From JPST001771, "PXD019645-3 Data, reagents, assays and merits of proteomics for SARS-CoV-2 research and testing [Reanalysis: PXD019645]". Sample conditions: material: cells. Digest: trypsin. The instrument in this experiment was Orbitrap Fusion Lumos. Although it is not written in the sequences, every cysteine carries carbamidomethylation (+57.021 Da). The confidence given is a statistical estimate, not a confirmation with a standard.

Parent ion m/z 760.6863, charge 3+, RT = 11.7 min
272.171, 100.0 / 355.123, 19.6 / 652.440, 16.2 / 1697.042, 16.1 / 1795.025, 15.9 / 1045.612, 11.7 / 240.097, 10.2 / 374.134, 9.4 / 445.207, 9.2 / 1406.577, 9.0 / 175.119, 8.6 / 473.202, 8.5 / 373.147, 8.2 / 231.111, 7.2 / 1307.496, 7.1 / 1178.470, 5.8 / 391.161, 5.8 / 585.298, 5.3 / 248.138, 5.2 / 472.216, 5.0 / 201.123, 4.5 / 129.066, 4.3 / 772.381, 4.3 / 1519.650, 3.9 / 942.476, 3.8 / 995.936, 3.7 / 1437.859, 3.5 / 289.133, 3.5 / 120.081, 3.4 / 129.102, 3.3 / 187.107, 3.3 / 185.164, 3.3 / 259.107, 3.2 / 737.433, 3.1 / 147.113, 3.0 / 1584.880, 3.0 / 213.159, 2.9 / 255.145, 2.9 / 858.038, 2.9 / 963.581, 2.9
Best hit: QFDVIVESCMEGICKPDPR, 0.90
Formula: C96H154N26O32S3 | Mass error: -0.6 ppm | Bonds covered: 5 of 18 | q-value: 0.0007 | Observed mass: 2279.037 Da
Peak annotations: y1 = 175.119, y2 = 272.171, y6 = 772.381, y8 = 942.476, b3 = 391.161, y2-NH3 = 255.145, b2-NH3 = 259.107, b3-H2O = 373.147, b3-NH3 = 374.134, b4-H2O = 472.216, b4-NH3 = 473.202, b5-H2O = 585.298, b17-H2O++ = 995.936, a2 = 248.138, int(VI-CO) = 185.164, int(VI) = 213.159, int(CK) = 289.133, immonium F = 120.081